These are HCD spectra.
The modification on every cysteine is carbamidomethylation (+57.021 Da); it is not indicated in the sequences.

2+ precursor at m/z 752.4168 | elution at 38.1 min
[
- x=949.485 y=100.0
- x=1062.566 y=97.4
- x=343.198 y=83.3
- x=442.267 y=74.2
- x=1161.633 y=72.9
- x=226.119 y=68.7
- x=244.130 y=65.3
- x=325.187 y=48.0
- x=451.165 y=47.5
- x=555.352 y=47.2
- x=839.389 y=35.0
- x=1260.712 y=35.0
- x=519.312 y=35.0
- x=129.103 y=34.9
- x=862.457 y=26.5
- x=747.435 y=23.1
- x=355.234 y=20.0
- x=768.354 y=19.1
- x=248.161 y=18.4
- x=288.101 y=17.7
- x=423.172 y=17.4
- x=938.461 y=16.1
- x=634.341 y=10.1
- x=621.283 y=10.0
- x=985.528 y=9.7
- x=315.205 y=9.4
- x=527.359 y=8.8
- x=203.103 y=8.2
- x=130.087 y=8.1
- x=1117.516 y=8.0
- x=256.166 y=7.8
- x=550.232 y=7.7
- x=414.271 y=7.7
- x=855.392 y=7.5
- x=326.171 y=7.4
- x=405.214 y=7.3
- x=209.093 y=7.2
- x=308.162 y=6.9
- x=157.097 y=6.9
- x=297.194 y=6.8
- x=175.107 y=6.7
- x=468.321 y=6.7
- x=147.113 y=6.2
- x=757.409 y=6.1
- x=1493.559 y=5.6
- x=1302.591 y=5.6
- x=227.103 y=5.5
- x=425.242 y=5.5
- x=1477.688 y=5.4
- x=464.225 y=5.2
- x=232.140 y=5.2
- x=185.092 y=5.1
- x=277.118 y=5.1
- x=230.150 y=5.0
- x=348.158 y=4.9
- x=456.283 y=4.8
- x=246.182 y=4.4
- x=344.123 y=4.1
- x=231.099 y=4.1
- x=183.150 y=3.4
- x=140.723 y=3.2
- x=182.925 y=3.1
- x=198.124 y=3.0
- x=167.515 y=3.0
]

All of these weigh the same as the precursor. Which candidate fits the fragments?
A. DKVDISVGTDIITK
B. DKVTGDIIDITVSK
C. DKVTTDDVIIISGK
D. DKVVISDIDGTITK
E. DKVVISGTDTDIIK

D. Matched b and y fragment ions: 8 for A, 5 for B, 5 for C, 16 for D and 10 for E.

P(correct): 0.99
Fragment annotation:
| m/z | ion |
|---|---|
| 129.103 | y1-H2O |
| 130.087 | y1-NH3 |
| 147.113 | y1 |
| 226.119 | b2-H2O |
| 227.103 | b2-NH3 |
| 230.150 | y2-H2O |
| 244.130 | b2 |
| 248.161 | y2 |
| 315.205 | a3 |
| 325.187 | b3-H2O |
| 326.171 | b3-NH3 |
| 343.198 | b3 |
| 414.271 | a4 |
| 425.242 | b4-NH3 |
| 442.267 | b4 |
| 519.312 | y5 |
| 527.359 | a5 |
| 555.352 | b5 |
| 634.341 | y6 |
| 747.435 | y7 |
| 757.409 | b7 |
| 862.457 | y8 |
| 949.485 | y9 |
| 985.528 | b9 |
| 1062.566 | y10 |
| 1161.633 | y11 |
| 1260.712 | y12 |